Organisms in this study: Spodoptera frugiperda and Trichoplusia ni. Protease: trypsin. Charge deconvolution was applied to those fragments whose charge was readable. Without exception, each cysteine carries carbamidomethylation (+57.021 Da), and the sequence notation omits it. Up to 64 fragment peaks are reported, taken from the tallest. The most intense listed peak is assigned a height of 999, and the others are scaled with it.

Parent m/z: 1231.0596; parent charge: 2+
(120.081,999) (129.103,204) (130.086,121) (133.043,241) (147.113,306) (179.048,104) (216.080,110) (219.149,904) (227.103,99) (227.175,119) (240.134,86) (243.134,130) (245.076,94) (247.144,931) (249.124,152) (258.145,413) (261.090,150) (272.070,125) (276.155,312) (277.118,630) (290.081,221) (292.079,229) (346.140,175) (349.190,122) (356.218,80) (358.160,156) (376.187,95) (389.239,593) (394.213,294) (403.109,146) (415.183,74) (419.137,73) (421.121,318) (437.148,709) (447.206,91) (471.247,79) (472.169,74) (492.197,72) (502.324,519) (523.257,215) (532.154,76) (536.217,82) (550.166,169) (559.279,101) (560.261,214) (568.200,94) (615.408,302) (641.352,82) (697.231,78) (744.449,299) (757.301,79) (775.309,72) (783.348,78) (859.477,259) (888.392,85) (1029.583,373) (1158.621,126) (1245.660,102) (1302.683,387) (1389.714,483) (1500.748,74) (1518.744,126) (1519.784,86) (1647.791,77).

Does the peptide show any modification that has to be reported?
Modifications to report: none.

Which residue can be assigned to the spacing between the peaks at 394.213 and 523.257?
The gap is 129.044, which matches glutamate (E), residue mass 129.043.

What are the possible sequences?
FVFECMEESGSEGLDELLLEK
Certainty: near certain
Other contenders: n/a

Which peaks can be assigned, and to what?
120.08 -> imm F, 129.10 -> y(1)-H2O, 130.09 -> y(1)-NH3, 133.04 -> imm C(cam), 147.11 -> y(1), 219.15 -> a(2), 227.18 -> internal-LL, 243.13 -> internal-EL, 245.08 -> internal-DE, 247.14 -> b(2), 249.12 -> internal-FE-CO, 258.15 -> y(2)-H2O, 261.09 -> internal-ME, 272.07 -> internal-EC-H2O, 276.16 -> y(2), 277.12 -> internal-FE, 290.08 -> internal-EC, 292.08 -> internal-CM, 356.22 -> internal-ELL, 358.16 -> internal-LDE, 376.19 -> internal-VFE, 389.24 -> y(3), 394.21 -> b(3), 403.11 -> internal-ECM-H2O, 415.18 -> internal-EGLD, 419.14 -> internal-FEC-H2O, 421.12 -> internal-ECM, 437.15 -> internal-FEC, 471.25 -> internal-LDEL, 502.32 -> y(4), 523.26 -> b(4), 536.22 -> internal-VFEC, 550.17 -> internal-ECME, 615.41 -> y(5), 744.45 -> y(6), 859.48 -> y(7), 1029.58 -> y(9), 1158.62 -> y(10), 1245.66 -> y(11), 1302.68 -> y(12), 1389.71 -> y(13), 1500.75 -> y(14)-H2O, 1518.74 -> y(14), 1647.79 -> y(15)

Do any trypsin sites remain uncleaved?
No, none.

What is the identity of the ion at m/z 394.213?
You are looking at b(3) at m/z 394.213, which corresponds to the first 3 residues (FVF), charge 1+.

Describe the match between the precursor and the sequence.
The calculated m/z equals 1231.0611; accordingly, the error equals -1.2 ppm.

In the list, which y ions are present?
y1, y2, y3, y4, y5, y6, y7, y9, y10, y11, y12, y13, y14 and y15.